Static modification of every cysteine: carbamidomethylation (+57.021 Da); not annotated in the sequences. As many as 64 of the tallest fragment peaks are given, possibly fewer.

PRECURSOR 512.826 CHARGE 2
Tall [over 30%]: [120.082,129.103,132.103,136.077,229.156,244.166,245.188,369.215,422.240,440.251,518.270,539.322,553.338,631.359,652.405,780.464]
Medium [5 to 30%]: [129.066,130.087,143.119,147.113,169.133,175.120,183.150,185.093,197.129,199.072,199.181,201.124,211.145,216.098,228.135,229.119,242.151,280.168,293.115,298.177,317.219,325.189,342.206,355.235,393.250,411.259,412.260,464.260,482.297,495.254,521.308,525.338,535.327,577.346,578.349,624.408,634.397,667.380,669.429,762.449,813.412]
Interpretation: IPSIAAVQLI
Match confidence: very strong
PTMs: none
Neutral mass: 1023.637 Da
Order not shown by the fragments: I1-P2
Labelled peaks: y1 = 132.103 | a2 = 183.150 | b2 = 211.145 | int(AAV) = 242.151 | y2 = 245.188 | b3-H2O = 280.168 | b3 = 298.177 | y3-H2O = 355.235 | int(PSIA) = 369.215 | b4-H2O = 393.250 | b4 = 411.259 | int(AVQL) = 412.260 | int(PSIAA) = 440.251 | b5 = 482.297 | a6 = 525.338 | b6-H2O = 535.327 | int(PSIAAV) = 539.322 | b6 = 553.338 | a7 = 624.408 | b7-H2O = 634.397 | b7 = 652.405 | b8-H2O = 762.449 | b8 = 780.464

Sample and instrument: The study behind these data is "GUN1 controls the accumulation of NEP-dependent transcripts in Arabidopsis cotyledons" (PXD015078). The sample derives from Arabidopsis thaliana. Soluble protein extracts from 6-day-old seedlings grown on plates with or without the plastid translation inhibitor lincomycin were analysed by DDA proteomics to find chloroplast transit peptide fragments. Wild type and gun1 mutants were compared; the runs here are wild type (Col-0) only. Sample conditions: strain: Col-0; genotype: wild type; material: seedlings (cotyledons); treatment: none (no lincomycin); time: 6 days after sowing; extract: soluble protein fraction. The digestion used trypsin. Mass spectrometer: Q Exactive.